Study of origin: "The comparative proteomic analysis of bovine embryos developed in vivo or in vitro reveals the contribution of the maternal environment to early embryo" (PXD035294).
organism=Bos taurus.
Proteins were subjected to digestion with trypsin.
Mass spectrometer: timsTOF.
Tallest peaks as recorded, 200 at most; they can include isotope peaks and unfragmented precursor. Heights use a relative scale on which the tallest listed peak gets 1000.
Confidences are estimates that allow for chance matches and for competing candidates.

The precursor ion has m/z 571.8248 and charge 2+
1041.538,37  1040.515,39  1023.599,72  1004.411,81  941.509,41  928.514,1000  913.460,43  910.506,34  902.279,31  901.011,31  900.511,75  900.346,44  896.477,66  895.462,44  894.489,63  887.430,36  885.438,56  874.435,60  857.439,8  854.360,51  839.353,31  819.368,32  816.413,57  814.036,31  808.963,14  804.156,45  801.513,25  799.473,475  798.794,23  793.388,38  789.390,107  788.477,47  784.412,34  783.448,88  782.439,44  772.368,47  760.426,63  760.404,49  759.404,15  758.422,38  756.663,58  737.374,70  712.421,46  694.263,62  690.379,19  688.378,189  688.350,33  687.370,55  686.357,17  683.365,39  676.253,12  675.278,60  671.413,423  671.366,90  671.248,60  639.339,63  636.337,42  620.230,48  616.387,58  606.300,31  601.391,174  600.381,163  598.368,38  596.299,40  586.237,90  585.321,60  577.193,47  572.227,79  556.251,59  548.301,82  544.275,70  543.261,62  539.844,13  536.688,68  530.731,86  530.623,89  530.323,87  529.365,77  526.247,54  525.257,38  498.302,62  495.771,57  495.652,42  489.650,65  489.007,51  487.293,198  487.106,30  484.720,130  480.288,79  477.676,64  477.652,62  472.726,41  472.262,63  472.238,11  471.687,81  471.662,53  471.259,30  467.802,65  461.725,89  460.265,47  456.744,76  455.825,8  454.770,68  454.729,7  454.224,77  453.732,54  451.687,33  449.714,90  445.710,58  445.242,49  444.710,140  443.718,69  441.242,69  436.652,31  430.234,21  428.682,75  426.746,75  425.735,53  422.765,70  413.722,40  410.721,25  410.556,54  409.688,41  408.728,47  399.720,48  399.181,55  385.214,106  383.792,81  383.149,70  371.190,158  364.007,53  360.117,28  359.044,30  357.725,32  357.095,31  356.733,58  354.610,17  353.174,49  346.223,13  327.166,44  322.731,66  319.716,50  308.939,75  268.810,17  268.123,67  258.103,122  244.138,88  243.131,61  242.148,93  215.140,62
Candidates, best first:
* TLEQALQLAR: very high, 99%
PTMs: none
Chemical formula: C49H87N15O16
Theoretical neutral mass: 1141.6455 Da
Intensity explained: 29%
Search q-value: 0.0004
From protein: Dystonin (DST, A0AAA9SCC2)
Neutral mass: 1141.635 Da
Order not fixed by the main ion series: T1-L2, L8-R10
Peak assignments: 928.514 y8, 799.473 y7, 671.413 y6, 487.293 y4, 600.381 y5, 371.190 int(LEQ), 454.224 b4-H2O, 1023.599 y9-H2O, 441.242 int(QALQ), 639.339 b6-NH3, 215.140 b2, 526.247 b5-NH3, 782.439 y7-NH3, 525.257 b5-H2O, 784.412 b7, 910.506 y8-H2O, 472.238 b4